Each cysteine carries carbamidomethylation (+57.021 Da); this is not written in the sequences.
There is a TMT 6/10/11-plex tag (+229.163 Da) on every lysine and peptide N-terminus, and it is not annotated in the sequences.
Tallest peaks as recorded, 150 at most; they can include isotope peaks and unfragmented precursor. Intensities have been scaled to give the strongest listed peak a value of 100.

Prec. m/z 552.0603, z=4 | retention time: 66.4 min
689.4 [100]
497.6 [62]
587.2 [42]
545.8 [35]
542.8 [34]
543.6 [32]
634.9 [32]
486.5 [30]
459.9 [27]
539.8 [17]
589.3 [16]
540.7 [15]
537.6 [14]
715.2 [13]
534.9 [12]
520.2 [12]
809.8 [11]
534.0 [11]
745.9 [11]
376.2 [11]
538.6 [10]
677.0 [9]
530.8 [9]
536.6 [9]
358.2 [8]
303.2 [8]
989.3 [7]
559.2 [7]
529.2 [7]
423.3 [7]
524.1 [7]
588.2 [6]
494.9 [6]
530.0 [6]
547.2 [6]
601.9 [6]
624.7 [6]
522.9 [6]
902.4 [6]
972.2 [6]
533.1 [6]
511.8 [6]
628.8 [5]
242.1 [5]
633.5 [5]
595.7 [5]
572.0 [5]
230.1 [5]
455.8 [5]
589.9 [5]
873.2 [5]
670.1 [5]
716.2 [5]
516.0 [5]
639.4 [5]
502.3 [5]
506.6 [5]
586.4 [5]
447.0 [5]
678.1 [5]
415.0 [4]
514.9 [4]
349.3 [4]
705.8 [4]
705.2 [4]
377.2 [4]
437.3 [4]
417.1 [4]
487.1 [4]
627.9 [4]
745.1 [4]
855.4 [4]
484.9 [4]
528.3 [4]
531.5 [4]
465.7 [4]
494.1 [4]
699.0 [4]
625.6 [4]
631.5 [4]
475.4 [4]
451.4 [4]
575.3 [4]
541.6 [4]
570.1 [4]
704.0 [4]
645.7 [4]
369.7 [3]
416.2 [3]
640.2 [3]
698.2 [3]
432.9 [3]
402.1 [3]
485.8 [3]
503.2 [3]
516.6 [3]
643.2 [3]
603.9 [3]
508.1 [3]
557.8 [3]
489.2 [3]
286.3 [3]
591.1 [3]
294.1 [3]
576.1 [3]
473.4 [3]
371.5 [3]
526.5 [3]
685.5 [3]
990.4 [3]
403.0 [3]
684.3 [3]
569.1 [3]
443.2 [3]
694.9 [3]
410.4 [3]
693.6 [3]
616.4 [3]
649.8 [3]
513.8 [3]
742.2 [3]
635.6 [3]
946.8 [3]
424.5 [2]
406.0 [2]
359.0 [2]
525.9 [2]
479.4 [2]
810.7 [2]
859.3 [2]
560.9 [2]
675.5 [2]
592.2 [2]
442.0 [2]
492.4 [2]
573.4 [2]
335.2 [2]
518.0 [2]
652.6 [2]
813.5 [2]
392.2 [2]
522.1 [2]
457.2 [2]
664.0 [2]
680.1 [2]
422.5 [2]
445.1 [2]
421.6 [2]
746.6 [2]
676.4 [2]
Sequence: HVLLQEEVAELQGQVQR
P(correct): 99%
Competing matches: nothing close
Mods: only the fixed ones | Explained intensity: 22% | Source protein: Protein GOLM2 (Golm2, Q6P2L7) | Residues: 39-55 | Measured neutral mass: 2204.212 Da
Peak annotations: b10²⁺ 689.4 | y5 587.2 | b7²⁺ 539.8 | b8²⁺ 589.3 | y6 715.2 | b12²⁺ 809.8 | b11²⁺ 745.9 | y6²⁺ 358.2 | y5 isotope 588.2 | y6 isotope 716.2

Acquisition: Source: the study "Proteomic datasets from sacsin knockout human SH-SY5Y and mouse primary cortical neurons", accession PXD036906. Organism(s): Mus musculus. Protease for the digest: trypsin. Acquired with CID fragmentation. Fragment masses are of low resolution, good to about 0.5 m/z.